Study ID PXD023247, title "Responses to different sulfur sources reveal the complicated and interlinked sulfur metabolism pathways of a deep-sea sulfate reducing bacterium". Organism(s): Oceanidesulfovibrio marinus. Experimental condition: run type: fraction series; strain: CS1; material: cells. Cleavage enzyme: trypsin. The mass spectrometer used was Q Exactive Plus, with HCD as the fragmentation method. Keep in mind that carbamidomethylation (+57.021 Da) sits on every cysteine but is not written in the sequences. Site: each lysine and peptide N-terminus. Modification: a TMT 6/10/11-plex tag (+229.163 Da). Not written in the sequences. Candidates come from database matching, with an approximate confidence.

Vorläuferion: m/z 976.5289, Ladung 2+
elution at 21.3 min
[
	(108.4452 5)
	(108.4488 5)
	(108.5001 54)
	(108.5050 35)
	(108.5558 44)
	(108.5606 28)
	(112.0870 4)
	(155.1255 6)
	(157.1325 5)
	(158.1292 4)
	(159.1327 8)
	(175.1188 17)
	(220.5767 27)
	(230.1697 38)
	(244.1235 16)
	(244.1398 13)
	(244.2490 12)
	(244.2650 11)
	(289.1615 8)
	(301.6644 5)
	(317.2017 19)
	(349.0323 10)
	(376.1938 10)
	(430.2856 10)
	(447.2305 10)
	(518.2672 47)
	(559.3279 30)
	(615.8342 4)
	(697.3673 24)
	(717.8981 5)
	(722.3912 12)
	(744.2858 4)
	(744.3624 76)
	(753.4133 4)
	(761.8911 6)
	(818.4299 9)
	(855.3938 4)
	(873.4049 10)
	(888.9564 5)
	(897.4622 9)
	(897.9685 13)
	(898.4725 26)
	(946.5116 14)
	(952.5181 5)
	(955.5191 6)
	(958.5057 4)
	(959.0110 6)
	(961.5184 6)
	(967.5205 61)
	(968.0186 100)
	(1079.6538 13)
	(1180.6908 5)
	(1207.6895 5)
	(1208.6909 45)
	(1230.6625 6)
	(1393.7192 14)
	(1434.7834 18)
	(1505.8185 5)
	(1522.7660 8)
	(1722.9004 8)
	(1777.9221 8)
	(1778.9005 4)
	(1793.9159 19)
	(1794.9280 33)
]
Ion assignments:
ion	m/z
y1 +R	175.1188
y3 +GG	289.1615
y4 +S	376.1938
y5 +A	447.2305
y6 +A	518.2672
y8 +PE	744.3624
y9 +E	873.4049
y10 +K	1230.6625
y10(2+)	615.8342
y11 +Y	1393.7192
y11(2+)	697.3673
y12 +E	1522.7660
y12(2+)	761.8911
y13(2+) +L	818.4299
b1 +S	317.2017
b2 +L	430.2856
b3 +E	559.3279
b4 +Y	722.3912
b5 +K	1079.6538
b6 +E	1208.6909
b8 +PE	1434.7834
b8(2+)	717.8981
b9 +A	1505.8185
b9(2+)	753.4133
b13	1777.9221
y9-H2O	855.3938
a6	1180.6908
p-H2O(2+)	967.5205
p-NH3(2+)	968.0186
imm(R-NH3)	112.0870
whole tag	230.1697
Proposed peptide: SLEYKEPEAASGGR (prob. 0.99)
Elemental formula: C79[13C]8H140N20[15N]2O28; Calculated mass: 1951.0417 Da; Bond coverage: 11 of 13; From protein: Nucleotide-binding protein DQK91_17750 (DQK91_17750, A0A6P1ZDF2); Location: 78-91; Protein's organism: Oceanidesulfovibrio marinus; Measured neutral mass: 1951.043 Da; Residues the ladder does not order: P7-E8